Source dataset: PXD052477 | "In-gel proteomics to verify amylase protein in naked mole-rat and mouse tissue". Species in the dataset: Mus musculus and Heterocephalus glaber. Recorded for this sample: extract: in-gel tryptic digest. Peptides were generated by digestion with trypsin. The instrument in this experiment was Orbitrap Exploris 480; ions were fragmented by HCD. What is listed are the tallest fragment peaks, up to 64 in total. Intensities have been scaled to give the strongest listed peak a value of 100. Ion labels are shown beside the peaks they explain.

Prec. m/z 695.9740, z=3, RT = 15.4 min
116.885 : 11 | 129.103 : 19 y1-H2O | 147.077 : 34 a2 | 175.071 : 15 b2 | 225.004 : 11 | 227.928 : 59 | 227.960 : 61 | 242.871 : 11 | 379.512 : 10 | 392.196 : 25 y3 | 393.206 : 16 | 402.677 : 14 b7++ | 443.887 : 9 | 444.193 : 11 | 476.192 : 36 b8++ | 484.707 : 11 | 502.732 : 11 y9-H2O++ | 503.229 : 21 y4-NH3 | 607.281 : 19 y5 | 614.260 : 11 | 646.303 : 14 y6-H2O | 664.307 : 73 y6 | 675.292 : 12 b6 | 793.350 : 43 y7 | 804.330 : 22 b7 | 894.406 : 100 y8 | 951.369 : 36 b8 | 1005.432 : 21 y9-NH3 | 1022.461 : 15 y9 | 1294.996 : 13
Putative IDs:
* SSEDKQEM[Oxidation]LQTEGSQC[Propionamide]AK (prob. 75%)
* none of these (prob. 25%)